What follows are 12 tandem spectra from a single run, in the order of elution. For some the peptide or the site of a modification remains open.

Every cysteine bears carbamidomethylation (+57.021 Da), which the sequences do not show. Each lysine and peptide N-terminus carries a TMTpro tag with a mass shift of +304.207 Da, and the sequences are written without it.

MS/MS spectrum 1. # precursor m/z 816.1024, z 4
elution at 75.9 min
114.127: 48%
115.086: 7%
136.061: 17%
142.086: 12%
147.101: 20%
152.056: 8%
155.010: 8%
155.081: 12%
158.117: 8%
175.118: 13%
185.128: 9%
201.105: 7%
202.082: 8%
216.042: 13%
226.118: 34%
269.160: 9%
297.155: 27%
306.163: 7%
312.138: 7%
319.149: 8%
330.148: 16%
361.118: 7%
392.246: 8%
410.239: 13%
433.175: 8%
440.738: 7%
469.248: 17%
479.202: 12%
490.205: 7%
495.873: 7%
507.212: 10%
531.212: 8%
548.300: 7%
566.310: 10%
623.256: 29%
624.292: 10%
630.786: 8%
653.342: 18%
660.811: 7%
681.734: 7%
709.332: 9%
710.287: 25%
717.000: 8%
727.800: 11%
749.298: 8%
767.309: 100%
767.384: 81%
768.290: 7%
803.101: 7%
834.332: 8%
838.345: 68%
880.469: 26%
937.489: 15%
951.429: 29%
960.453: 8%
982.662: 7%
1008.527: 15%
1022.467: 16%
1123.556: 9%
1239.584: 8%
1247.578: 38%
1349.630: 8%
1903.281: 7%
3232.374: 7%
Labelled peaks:
y1 +R: 175.118
y4 +GSC: 479.202
y6 +GS: 623.256
y7 +S: 710.287
y8 +G: 767.309
y9 +A: 838.345
y10 +L: 951.429
y11 +A: 1022.467
y14 +PGA: 1247.578
y14²⁺: 624.292
b1 +S: 392.246
b3 +SS: 566.310
b4 +S: 653.342
b5 +N: 767.384
b6 +L: 880.469
b7 +G: 937.489
b8 +A: 1008.527
b9 +D: 1123.556
y8-H2O: 749.298
b3-H2O: 548.300
int PG: 155.081
int AL: 185.128
int SN: 202.082
int PGA: 226.118
int PGAA: 297.155
int PMT-H2O: 312.138
int PMT: 330.148
int PGAAL: 410.239
immonium Y(ph): 216.042
Suggested sequence: SSSSNLGADDGY[Phospho]M[Oxidation]PMTPGAALAGSGSGSCR, low, 40% or SSSSNLGADDGY[Phospho]MPM[Oxidation]TPGAALAGSGSGSCR, very low, 30% or SSSSNLGADDGYM[Oxidation]PMT[Phospho]PGAALAGSGSGSCR, very low, 25%

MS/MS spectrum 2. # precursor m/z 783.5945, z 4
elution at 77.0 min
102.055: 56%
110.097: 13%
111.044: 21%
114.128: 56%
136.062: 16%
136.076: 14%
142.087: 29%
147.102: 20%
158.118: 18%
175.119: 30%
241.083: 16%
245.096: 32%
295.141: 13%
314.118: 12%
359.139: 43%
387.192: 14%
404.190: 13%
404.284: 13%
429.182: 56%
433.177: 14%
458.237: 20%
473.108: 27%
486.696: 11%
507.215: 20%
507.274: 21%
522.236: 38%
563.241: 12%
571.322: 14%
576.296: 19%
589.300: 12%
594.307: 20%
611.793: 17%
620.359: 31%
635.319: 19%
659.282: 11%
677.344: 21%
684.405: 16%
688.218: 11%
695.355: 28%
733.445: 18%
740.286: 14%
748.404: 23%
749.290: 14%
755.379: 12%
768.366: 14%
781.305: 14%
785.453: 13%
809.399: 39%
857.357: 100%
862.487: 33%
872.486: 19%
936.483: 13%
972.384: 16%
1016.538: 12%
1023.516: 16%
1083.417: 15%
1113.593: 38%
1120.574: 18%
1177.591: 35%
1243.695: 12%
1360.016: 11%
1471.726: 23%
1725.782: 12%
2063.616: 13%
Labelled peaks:
y1 +R: 175.119
y4 +AM[Oxidation]E: 522.236
y5 +L: 635.319
y6 +L: 748.404
y8 +ST: 936.483
y9 +S: 1023.516
y11 +PG: 1177.591
y11²⁺: 589.300
y14²⁺ +PM[Oxidation]N: 768.366
b2 +SD: 507.274
b3 +S: 594.307
b4 +T: 695.355
b5 +N: 809.399
y4-CH4SO: 458.237
y5-CH4SO: 571.322
y6-CH4SO: 684.405
y7-CH4SO: 785.453
y8-CH4SO: 872.486
y10-CH4SO: 1016.538
y11-CH4SO: 1113.593
y14-CH4SO: 1471.726
b3-H2O: 576.296
b4-H2O: 677.344
int PM[Oxidation]N: 359.139
int DNY[Phospho]: 473.108
immonium E: 102.055
immonium Y: 136.076
Suggested sequence: SDSTNSEDNY[Phospho]VPM[Oxidation]NPGSSTLLAM[Oxidation]ER, fairly high, 90% or SDSTNS[Phospho]EDNYVPM[Oxidation]NPGSSTLLAM[Oxidation]ER, very low, 5%
Modifications: phosphorylation on Y10, oxidation on M13 and oxidation on M23 | Precursor error: +1.8 ppm

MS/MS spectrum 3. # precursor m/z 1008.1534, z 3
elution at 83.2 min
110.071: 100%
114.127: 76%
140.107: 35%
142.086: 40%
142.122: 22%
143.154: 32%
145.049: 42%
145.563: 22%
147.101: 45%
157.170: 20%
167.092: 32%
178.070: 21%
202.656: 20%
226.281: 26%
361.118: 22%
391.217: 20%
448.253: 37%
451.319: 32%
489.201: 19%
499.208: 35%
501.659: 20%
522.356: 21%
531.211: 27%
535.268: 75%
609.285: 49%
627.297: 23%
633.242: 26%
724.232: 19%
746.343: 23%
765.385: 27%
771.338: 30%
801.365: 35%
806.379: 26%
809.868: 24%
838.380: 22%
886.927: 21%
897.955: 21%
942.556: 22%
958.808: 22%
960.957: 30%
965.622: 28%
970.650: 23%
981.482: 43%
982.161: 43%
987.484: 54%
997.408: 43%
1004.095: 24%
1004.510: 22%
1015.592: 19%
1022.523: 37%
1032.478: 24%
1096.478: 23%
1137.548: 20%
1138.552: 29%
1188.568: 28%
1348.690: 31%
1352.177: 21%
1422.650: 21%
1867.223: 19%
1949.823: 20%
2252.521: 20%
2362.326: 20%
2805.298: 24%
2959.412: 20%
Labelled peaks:
y1 +K: 451.319
y2 +A: 522.356
y3 +Y[Phospho]: 765.385
y6 +GSL: 1022.523
y7 +D: 1137.548
b2 +DD: 535.268
b6: 997.408
b7 +V: 1096.478
b12²⁺: 809.868
b13²⁺ +G: 838.380
y6-H2O: 1004.510
b7-CH4SO: 1032.478
b9-CH4SO: 1188.568
immonium H: 110.071
Suggested sequence: DDGM[Oxidation]EEVVGHTQGPLDGSLY[Phospho]AK, fairly high, 90%
Modifications: oxidation on M4 and phosphorylation on Y20 | Precursor error: +3.2 ppm

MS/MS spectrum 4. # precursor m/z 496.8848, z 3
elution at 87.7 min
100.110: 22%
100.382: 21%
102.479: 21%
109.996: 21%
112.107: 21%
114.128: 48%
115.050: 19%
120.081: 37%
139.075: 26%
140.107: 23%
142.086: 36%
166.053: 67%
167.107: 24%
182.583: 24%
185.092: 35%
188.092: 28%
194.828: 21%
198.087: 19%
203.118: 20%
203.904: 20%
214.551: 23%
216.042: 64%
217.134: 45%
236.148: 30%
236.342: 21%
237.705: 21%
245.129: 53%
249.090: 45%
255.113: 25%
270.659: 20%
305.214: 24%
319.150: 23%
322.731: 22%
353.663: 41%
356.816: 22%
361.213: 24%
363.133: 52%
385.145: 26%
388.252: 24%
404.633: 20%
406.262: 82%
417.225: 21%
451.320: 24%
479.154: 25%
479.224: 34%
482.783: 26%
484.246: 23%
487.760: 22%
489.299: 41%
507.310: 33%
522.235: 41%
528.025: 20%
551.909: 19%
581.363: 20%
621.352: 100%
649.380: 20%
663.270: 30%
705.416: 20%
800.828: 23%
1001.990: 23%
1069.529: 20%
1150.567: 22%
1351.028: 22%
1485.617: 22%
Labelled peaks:
y1 +M[Oxidation]: 166.053
b1 +T: 406.262
b2 +T: 507.310
b3 +N: 621.352
y2-H3PO4: 249.090
y3-H3PO4: 363.133
b2-H2O: 489.299
int NPFY: 522.235
immonium F: 120.081
whole tag: 305.214
Suggested sequence: TTNPFYNT[Phospho]M[Oxidation], medium, 80% or TTNPFY[Phospho]NTM[Oxidation], very low, 20%

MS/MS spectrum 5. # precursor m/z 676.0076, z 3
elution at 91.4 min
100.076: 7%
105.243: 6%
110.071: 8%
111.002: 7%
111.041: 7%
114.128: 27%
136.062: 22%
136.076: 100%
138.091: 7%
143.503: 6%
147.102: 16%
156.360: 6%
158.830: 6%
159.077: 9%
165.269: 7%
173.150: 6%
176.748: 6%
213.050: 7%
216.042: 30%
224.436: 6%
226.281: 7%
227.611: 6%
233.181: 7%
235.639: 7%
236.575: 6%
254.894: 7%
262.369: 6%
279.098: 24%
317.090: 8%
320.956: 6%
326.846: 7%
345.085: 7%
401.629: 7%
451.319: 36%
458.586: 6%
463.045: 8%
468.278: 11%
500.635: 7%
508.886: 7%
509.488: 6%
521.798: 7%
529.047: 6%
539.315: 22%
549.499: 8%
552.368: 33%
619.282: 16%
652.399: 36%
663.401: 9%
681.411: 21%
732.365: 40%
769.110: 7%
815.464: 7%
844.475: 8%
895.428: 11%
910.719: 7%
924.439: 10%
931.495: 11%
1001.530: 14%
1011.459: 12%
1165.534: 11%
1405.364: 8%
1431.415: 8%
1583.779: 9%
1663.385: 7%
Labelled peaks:
y1 +K: 451.319
y2 +T: 552.368
y3 +E: 681.411
y4 +Y[Phospho]: 924.439
b1 +Y: 468.278
b2 +A: 539.315
b3 +L: 652.399
b4 +Y: 815.464
b6 +DA: 1001.530
y3-H2O: 663.401
immonium Y: 136.076
immonium Y(ph): 216.042
Suggested sequence: YALYDATY[Phospho]ETK, fairly high, 90% or YALYDAT[Phospho]YETK, very low, 5%
Modifications: phosphorylation on Y8 | Precursor error: +0.8 ppm

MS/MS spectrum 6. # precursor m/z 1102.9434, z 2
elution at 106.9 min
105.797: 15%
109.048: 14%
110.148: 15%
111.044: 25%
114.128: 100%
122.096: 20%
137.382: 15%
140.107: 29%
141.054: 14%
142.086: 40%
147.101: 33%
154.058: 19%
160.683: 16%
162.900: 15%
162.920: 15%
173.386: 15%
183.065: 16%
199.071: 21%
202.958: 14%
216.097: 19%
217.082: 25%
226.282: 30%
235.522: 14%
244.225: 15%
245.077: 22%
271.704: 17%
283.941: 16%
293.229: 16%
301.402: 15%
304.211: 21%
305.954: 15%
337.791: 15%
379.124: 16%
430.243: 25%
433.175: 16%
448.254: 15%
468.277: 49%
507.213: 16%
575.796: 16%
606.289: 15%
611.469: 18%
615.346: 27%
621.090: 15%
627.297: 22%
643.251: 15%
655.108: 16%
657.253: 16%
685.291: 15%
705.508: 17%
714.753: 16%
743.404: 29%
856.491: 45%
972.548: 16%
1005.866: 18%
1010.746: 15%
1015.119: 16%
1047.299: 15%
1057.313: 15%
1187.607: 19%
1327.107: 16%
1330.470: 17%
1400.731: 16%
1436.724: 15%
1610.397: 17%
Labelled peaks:
b1 +Y: 468.277
b2 +F: 615.346
b3 +Q: 743.404
b4 +I: 856.491
y2-H2O: 245.077
Suggested sequence: YFQISQDEDES[Phospho]ESED, low, 45% or YFQISQDEDESES[Phospho]ED, very low, 25% or YFQIS[Phospho]QDEDESESED, very low, 15%

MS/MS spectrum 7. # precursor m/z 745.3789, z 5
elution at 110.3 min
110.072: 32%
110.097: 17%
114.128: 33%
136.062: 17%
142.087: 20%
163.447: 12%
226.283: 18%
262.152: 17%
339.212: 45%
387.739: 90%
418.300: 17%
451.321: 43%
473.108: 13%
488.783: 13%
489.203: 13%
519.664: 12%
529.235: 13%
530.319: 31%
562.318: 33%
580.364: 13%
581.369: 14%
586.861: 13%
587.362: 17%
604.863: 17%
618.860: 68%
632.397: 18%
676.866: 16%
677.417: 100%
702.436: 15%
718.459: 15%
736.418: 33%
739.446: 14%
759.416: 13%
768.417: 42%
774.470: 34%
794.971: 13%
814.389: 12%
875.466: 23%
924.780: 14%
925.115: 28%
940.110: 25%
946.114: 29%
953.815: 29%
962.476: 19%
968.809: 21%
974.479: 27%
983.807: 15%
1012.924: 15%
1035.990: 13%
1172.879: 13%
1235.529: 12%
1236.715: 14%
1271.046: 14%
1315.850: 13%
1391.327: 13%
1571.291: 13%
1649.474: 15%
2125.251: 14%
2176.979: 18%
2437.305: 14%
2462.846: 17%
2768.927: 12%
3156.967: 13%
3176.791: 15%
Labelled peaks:
y1 +K: 451.321
y2 +E: 580.364
y3 +P: 677.417
y3²⁺: 339.212
y4 +P: 774.470
y4²⁺: 387.739
b6²⁺: 488.783
b7²⁺ +F: 562.318
b8 +I: 1236.715
b8²⁺: 618.860
b11²⁺ +PSD: 768.417
b13²⁺ +VD: 875.466
b21³⁺: 946.114
b22³⁺ +L: 983.807
y14-H2O²⁺: 1035.990
b11-H2O²⁺: 759.416
int DNY[Phospho]: 473.108
Suggested sequence: GRPITM[Oxidation]FIPSDVDNY[Phospho]DDIRTELPPEK, fairly high, 85% or GRPITM[Oxidation]FIPSDVDNYDDIRT[Phospho]ELPPEK, very low, 5%
Modifications: oxidation on M6 and phosphorylation on Y15 | Precursor error: +0.6 ppm

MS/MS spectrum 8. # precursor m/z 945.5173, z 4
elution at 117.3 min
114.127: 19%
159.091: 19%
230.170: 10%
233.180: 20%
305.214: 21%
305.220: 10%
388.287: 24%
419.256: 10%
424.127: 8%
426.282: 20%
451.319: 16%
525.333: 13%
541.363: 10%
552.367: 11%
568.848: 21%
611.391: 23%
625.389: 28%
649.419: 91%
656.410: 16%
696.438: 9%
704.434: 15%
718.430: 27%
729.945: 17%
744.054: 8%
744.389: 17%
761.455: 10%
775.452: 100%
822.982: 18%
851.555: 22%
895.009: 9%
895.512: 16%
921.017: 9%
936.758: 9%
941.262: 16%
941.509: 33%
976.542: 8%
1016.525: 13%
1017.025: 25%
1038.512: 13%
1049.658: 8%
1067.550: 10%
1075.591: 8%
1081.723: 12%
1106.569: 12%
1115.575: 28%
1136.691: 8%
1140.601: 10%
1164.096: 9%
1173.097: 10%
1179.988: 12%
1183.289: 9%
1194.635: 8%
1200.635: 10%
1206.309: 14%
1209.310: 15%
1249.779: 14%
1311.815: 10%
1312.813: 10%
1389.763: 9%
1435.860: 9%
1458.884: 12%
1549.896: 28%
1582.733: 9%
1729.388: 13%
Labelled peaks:
y1 +K: 451.319
y2 +T: 552.367
y3 +P: 649.419
y4 +K: 1081.723
y4²⁺: 541.363
y6 +TE: 1311.815
y6²⁺: 656.410
y7 +F: 1458.884
y7²⁺: 729.945
y8²⁺ +W: 822.982
y10²⁺ +GS: 895.009
y11²⁺ +Y[Phospho]: 1016.525
y13²⁺ +PT: 1115.575
y13³⁺: 744.054
b1 +N: 419.256
b2 +K: 851.555
b2²⁺: 426.282
b4 +PT: 1049.658
b4²⁺: 525.333
b5 +S: 1136.691
b5²⁺: 568.848
b6 +L: 1249.779
b6²⁺: 625.389
b7 +W: 1435.860
b7²⁺: 718.430
b8 +N: 1549.896
b8²⁺: 775.452
y13-H2O²⁺: 1106.569
prec-H3PO4⁴⁺: 921.017
prec-NH3⁴⁺: 941.262
immonium W: 159.091
whole tag: 305.214
y13³⁺ iso1: 744.389
y10²⁺ iso1: 895.512
prec-NH3⁴⁺ iso1: 941.509
y11²⁺ iso1: 1017.025
y6 iso1: 1312.813
Suggested sequence: NKPTSLWNPTY[Phospho]GSWFTEKPTK, fairly high, 85% or NKPTSLWNPT[Phospho]YGSWFTEKPTK, very low, 15%
Modifications: phosphorylation on Y11 | Precursor error: +3.3 ppm

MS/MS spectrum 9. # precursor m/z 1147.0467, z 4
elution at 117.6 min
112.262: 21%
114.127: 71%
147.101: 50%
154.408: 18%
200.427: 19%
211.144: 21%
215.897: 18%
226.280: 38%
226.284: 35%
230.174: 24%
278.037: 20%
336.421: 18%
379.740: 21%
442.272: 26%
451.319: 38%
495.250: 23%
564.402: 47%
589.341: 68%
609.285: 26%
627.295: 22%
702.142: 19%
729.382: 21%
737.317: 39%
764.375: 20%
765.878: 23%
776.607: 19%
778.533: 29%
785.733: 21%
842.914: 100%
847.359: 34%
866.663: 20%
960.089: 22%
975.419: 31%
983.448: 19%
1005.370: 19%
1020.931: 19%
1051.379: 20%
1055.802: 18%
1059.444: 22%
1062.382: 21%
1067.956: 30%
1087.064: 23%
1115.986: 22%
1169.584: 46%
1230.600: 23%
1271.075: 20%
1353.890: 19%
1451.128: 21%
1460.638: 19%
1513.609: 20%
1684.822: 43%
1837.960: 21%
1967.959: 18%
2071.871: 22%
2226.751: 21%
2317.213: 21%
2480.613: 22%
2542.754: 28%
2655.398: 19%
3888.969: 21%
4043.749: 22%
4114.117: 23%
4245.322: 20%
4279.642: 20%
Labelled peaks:
y1 +K: 451.319
y2 +L: 564.402
y4 +TI: 778.533
y10²⁺: 765.878
y12 +PG: 1684.822
y12²⁺: 842.914
y19²⁺: 1169.584
b1 +H: 442.272
b2 +F: 589.341
b8: 1230.600
b9²⁺ +Y[Phospho]: 737.317
b11²⁺ +GY: 847.359
b13²⁺ +QQ: 975.419
b15²⁺ +QG: 1067.956
b10-NH3: 1513.609
b15-NH3²⁺: 1059.444
b16-NH3²⁺: 1115.986
Suggested sequence: HFPCGNVNY[Phospho]GYQQQGLPLEAATAPGAGHY[Phospho]EDTILK, fairly high, 85% or other, very low, 15%
Modifications: phosphorylation on Y9 and phosphorylation on Y29 | Precursor error: +2.3 ppm

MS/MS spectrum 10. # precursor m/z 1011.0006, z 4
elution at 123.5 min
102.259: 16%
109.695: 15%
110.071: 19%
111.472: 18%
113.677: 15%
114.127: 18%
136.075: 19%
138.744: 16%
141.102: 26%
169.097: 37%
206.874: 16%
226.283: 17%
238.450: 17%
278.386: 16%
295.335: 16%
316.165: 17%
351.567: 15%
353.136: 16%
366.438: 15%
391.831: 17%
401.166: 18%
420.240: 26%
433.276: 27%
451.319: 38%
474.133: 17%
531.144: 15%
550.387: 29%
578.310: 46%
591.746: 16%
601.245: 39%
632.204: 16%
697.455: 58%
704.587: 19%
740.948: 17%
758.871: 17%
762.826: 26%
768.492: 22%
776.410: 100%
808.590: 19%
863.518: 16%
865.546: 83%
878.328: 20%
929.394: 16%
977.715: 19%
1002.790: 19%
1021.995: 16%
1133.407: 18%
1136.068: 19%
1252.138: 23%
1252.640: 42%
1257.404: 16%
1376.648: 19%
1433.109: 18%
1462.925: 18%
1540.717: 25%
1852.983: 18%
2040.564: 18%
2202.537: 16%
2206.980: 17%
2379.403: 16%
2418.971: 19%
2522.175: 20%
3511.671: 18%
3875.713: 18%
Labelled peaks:
y1 +K: 451.319
y2 +V: 550.387
y3 +F: 697.455
y4 +A: 768.492
y5 +P: 865.546
y5²⁺: 433.276
b1 +D: 420.240
b3 +AS: 578.310
b5 +PT: 776.410
b11: 1376.648
int PAF: 316.165
int PSTD: 401.166
int PSTDAE: 601.245
immonium Y: 136.075
Suggested sequence: DASPTPSTDAEYPANGSGADRIY[Phospho]DLNIPAFVK, low, 55% or DASPTPSTDAEY[Phospho]PANGSGADRIYDLNIPAFVK, very low, 30% or DASPTPSTDAEYPANGS[Phospho]GADRIYDLNIPAFVK, very low, 5%

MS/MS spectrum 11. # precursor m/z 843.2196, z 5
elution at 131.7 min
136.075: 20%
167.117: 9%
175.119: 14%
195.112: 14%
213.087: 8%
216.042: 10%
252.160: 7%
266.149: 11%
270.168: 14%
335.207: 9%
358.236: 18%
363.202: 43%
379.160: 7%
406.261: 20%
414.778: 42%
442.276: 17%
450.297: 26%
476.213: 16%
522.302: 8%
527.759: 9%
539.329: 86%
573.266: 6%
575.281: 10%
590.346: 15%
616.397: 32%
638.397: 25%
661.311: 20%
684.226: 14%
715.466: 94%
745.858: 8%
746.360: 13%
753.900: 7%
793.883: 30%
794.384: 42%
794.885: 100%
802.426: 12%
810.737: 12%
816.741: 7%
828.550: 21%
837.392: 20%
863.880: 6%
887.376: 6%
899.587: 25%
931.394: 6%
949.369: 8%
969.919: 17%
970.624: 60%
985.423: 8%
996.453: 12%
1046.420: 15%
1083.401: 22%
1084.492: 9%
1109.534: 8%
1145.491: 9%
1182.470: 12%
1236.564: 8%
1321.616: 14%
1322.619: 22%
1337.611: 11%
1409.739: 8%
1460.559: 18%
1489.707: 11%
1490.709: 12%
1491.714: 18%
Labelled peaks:
y1 +R: 175.119
y4 +PGL: 442.276
y5 +P: 539.329
y5²⁺: 270.168
y6 +V: 638.397
y8 +Y[Phospho]D: 996.453
y9 +L: 1109.534
y11 +PD: 1321.616
y11²⁺: 661.311
y13 +PA: 1489.707
y14²⁺ +P: 793.883
b1 +T: 406.261
b3 +PL: 616.397
b4 +V: 715.466
b5 +L: 828.550
b6 +A: 899.587
b7 +A: 970.624
y5-NH3: 522.302
int PP-CO: 167.117
int PP: 195.112
int PD: 213.087
int APP: 266.149
int APPP: 363.202
int PPPAPD: 575.281
int PDLY[Phospho]D: 684.226
immonium Y: 136.075
immonium Y(ph): 216.042
y14²⁺ iso1: 794.384
y11 iso1: 1322.619
y13 iso1: 1490.709
y13 iso2: 1491.714
Suggested sequence: TPLVLAAPPPDSPPAEDVY[Phospho]DVPPPAPDLY[Phospho]DVPPGLR, medium, 65% or TPLVLAAPPPDS[Phospho]PPAEDVYDVPPPAPDLY[Phospho]DVPPGLR, very low, 20%

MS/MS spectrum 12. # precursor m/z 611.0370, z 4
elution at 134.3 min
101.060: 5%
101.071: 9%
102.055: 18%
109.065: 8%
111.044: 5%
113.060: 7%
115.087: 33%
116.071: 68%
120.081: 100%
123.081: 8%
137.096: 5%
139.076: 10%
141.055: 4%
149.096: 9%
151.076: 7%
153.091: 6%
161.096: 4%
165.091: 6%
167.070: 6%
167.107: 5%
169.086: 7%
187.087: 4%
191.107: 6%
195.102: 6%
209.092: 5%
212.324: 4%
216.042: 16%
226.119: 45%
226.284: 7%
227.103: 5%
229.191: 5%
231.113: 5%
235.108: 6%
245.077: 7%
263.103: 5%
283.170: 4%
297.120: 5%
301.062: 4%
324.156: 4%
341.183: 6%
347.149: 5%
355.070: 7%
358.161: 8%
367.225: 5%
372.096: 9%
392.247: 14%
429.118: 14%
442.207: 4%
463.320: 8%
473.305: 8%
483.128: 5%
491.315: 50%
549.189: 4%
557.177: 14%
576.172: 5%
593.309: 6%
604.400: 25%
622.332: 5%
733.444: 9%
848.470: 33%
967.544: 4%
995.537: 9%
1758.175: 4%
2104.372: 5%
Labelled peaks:
y1 +P: 116.071
y3 +PQ: 341.183
b1 +S: 392.247
b2 +V: 491.315
b3 +L: 604.400
b4 +E: 733.444
b5 +D: 848.470
b6 +F: 995.537
y2-H2O: 226.119
y2-NH3: 227.103
y3-NH3: 324.156
b2-H2O: 473.305
a2: 463.320
a6: 967.544
int DF-CO: 235.108
int ED: 245.077
int DF: 263.103
int LED: 358.161
int QY[Phospho]: 372.096
int GQY[Phospho]: 429.118
int GQY[Phospho]Q: 557.177
immonium Q: 101.071
immonium E: 102.055
immonium F: 120.081
immonium Y(ph): 216.042
Suggested sequence: SVLEDFFTATEGQY[Phospho]QPQP, medium, 70% or SVLEDFFTAT[Phospho]EGQYQPQP, very low, 20% or other, very low, 10%

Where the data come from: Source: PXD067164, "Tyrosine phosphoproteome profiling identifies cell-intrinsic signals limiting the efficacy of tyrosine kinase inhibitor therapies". The biological material was derived from Homo sapiens. Sample details: material: cultured cancer cells; medium: RPMI-1640 with 10% FBS; extract: phosphotyrosine peptide immunoprecipitation then Fe-NTA enrichment. Proteolysis: trypsin. Fragment spectra were generated by HCD and measured on Orbitrap Exploris 480.